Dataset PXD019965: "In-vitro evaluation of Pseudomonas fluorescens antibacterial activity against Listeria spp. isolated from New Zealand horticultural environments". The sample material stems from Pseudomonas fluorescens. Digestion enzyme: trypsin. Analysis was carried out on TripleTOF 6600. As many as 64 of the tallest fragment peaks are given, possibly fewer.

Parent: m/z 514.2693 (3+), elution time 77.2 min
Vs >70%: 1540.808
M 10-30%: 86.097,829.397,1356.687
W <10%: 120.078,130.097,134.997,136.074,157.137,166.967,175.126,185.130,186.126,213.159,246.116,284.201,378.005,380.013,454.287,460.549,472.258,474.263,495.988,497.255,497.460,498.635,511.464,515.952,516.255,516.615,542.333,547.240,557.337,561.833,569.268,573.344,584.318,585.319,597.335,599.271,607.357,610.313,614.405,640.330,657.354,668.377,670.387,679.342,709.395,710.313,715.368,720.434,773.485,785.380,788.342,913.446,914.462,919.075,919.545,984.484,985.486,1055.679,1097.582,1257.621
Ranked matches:
- ALVC(cam)LANMAHLAEK: confident
Mods: carbamidomethylation on C4; Error: -2.6 ppm; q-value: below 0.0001
Peak assignments: 1540.808 precursor, 1356.687 y12, 86.097 imm L/I, 1257.621 y11, 185.130 b2, 157.137 a2, 1097.582 y10, 597.335 y5, 913.446 y8, 985.486 y9+i, 984.484 y9, 668.377 y6, 284.201 b3